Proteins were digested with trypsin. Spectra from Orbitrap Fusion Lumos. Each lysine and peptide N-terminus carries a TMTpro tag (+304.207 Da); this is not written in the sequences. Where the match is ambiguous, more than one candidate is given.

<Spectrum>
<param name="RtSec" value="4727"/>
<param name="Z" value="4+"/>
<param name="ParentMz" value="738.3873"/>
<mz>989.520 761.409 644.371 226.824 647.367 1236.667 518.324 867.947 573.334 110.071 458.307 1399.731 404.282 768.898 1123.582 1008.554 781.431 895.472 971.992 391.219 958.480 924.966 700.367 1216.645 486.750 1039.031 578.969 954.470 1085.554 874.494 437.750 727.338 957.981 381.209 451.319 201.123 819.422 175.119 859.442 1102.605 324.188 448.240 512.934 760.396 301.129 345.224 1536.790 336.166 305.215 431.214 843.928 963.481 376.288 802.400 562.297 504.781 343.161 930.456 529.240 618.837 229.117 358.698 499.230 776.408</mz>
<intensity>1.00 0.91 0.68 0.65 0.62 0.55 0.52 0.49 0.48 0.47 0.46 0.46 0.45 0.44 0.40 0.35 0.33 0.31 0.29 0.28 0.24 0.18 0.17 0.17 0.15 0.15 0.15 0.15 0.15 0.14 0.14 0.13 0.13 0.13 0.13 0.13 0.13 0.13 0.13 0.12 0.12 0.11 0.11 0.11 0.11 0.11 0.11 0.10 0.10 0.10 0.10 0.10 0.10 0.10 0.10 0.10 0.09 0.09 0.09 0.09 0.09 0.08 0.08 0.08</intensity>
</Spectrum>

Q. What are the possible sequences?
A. VNENLDINPTHYLDINHADIVAR
Posterior probability: 0.99

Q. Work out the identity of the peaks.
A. 175.119 -> y1; 345.224 -> y3; 458.307 -> y4; 573.334 -> y5; 644.371 -> y6; 781.431 -> y7; 391.219 -> y7²⁺; 895.472 -> y8; 448.240 -> y8²⁺; 1008.554 -> y9; 504.781 -> y9²⁺; 1123.582 -> y10; 562.297 -> y10²⁺; 1236.667 -> y11; 618.837 -> y11²⁺; 1399.731 -> y12; 700.367 -> y12²⁺; 1536.790 -> y13; 768.898 -> y13²⁺; 512.934 -> y13³⁺; 819.422 -> y14²⁺; 867.947 -> y15²⁺; 578.969 -> y15³⁺; 924.966 -> y16²⁺; 1039.031 -> y18²⁺; 404.282 -> b1; 518.324 -> b2; 647.367 -> b3; 761.409 -> b4; 874.494 -> b5; 989.520 -> b6; 1102.605 -> b7; 1216.645 -> b8; 776.408 -> b11²⁺; 971.992 -> b14²⁺; 1085.554 -> b16²⁺; 859.442 -> y15-NH3²⁺; 963.481 -> b14-NH3²⁺; 376.288 -> a1; 201.123 -> internal LD-CO; 229.117 -> internal LD; 301.129 -> internal HY; 336.166 -> internal PTH; 343.161 -> internal NLD; 499.230 -> internal PTHY; 529.240 -> internal HYLD; 727.338 -> internal PTHYLD; 110.071 -> Imm-H; 305.215 -> intact tag